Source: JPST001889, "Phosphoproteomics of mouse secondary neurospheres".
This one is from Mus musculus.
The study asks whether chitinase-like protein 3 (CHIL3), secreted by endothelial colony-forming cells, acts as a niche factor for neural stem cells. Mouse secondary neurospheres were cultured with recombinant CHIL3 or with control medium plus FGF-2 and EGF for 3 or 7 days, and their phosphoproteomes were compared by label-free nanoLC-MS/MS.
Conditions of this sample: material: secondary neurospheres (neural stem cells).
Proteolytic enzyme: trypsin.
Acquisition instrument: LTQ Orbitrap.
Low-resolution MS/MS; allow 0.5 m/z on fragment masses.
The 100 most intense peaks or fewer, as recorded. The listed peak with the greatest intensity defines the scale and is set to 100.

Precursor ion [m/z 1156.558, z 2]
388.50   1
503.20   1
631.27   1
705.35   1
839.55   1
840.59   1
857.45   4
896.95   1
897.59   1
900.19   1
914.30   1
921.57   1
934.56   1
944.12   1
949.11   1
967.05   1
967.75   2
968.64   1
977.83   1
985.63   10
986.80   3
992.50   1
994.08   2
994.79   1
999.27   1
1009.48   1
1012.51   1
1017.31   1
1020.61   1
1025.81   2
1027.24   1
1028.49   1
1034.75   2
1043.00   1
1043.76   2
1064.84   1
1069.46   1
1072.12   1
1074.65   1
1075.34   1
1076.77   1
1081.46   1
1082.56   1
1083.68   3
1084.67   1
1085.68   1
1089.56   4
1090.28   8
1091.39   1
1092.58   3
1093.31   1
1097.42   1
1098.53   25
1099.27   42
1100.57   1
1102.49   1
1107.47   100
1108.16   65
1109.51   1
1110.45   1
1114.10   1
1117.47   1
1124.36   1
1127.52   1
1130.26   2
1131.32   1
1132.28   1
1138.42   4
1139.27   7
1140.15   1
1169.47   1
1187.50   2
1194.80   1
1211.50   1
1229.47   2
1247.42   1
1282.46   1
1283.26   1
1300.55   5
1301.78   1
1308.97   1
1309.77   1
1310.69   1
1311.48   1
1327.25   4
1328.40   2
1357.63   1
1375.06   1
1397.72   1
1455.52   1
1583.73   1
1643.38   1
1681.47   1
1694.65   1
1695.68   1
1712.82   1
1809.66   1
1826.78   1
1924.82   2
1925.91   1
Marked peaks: 857.45 is y7, 985.63 is y8 +K, 1300.55 is y11 +ISD, 1099.27 is y19(2+), 1327.25 is b12, 1090.28 is y19-H2O(2+), 1229.47 is b12-H3PO4, 1357.63 is b13-H3PO4, 1583.73 is b15-H3PO4, 1826.78 is b17-H3PO4, 1107.47 is parent-H3PO4(2+), 986.80 is y8 isotope, 1328.40 is b12 isotope
Candidates, best first:
1. NLTSSS[+79.9663]LNDISDKPEKDQLK, less likely
2. NLTSS[+79.9663]SLNDISDKPEKDQLK, less likely
3. NLTS[+79.9663]SSLNDISDKPEKDQLK, less likely
4. NLT[+79.9663]SSSLNDISDKPEKDQLK, less likely
Too few site-determining ions to place the modification firmly.
Organism: Mus musculus